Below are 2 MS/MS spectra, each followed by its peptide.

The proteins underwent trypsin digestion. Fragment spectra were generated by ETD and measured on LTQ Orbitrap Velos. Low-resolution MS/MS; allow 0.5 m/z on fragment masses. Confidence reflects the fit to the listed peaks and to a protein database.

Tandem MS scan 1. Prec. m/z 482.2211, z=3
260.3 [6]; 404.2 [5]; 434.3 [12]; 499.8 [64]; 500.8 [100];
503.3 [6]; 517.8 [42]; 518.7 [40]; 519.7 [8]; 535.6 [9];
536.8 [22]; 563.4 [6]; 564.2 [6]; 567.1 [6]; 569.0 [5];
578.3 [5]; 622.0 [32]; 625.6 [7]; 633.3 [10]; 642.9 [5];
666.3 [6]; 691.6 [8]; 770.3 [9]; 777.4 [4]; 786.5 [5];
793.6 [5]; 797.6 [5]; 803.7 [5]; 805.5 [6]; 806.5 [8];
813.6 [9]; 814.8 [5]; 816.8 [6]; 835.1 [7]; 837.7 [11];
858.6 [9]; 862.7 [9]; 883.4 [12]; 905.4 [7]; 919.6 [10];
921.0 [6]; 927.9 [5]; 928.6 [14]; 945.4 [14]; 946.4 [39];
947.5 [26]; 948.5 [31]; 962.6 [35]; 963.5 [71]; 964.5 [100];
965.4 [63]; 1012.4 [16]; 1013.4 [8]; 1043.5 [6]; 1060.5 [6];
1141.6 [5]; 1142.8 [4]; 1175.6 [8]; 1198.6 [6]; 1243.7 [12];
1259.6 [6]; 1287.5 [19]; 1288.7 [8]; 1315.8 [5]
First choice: DASINDHIEQM(ox)R 0.90
Precursor mass error: +0.2 ppm; Bond coverage: 8 of 11; Order not fixed by the main ion series: D1-A2, S3-I4, Q10-M11
Peak assignments:
| m/z | ion |
|---|---|
| 622.0 | z10++ |
| 1287.5 | c11 |
| 1012.4 | c9 |
| 928.6 | z7 |
| 434.3 | z3 |
| 883.4 | c8 |
| 633.3 | c6 |
| 770.3 | c7 |
| 813.6 | z6 |
| 404.2 | c4 |

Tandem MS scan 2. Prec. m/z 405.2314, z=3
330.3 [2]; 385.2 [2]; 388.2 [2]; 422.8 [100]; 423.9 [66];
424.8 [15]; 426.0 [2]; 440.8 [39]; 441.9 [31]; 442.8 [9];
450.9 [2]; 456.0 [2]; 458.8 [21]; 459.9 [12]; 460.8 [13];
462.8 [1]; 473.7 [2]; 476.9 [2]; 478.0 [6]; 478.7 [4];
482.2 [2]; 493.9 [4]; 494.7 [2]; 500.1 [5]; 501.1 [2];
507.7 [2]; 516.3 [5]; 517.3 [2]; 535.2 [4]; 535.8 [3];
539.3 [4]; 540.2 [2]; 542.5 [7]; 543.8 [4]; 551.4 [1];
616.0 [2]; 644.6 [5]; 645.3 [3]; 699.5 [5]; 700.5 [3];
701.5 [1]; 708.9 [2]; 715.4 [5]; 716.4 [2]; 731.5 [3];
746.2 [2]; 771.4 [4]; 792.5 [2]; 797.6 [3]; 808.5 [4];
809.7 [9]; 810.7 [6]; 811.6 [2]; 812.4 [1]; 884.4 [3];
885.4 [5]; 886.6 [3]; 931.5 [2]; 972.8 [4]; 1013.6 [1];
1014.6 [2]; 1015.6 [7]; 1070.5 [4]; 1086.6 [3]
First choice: KRPTAQWQAK 0.90
Precursor mass error: -0.3 ppm; Bond coverage: 2 of 9; Order not fixed by the main ion series: K1-T4, A5-Q6, W7-K10
Peak assignments:
| m/z | ion |
|---|---|
| 516.3 | z4 |
| 715.4 | z6 |